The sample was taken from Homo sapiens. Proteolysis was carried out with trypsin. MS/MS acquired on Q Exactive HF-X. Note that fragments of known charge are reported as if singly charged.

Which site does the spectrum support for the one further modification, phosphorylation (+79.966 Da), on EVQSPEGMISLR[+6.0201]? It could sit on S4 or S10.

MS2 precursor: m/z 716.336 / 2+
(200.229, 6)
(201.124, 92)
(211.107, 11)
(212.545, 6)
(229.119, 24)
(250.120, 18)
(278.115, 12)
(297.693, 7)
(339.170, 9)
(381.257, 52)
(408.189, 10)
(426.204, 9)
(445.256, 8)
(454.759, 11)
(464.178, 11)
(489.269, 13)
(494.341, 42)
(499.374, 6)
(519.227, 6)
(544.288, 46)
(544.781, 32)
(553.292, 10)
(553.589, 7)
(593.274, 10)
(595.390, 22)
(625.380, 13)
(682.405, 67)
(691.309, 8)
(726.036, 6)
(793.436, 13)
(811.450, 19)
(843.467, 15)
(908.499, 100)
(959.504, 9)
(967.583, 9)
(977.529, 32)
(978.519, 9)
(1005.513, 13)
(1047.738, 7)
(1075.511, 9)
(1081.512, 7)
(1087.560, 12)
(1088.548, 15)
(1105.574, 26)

Looking at y3 at 381.257, y6 at 682.405 and y8 at 908.499, the match is with S4, not with S10. The modification resides on S4; written in full, EVQS[+79.9663]PEGMISLR[+6.0201].

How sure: firm, 99%
Identified fragments: {"201.124": "a2", "211.107": "b2-H2O", "229.119": "b2", "339.170": "b3-H2O", "381.257": "y3", "426.204": "b4-H3PO4", "445.256": "internal-MISL", "454.759": "y8^2+", "489.269": "y9-H3PO4^2+", "494.341": "y4", "553.292": "y10-H3PO4^2+", "593.274": "y10-H2O^2+", "625.380": "y5", "682.405": "y6", "793.436": "y7-H2O", "811.450": "y7", "908.499": "y8", "977.529": "y9-H3PO4", "978.519": "y9-H3PO4 iso1", "1075.511": "y9", "1105.574": "y10-H3PO4"}